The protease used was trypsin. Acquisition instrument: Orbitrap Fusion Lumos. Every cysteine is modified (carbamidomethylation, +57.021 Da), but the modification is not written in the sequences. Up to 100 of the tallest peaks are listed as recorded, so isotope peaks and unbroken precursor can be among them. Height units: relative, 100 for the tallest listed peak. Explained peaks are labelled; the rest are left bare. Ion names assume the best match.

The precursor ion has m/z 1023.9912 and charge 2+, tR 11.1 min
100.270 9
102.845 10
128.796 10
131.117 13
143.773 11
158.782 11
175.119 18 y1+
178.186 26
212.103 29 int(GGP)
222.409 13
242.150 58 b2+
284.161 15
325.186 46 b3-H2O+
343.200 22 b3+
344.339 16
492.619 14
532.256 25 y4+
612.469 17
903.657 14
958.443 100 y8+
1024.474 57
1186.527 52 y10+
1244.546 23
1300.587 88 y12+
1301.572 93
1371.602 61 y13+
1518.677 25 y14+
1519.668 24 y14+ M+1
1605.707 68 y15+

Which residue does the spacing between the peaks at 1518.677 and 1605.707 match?
They sit 87.030 apart, and that matches serine (S) (residue mass 87.032).

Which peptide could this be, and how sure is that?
{"IQTVSFAGGPMPQNSPMER": "99%"}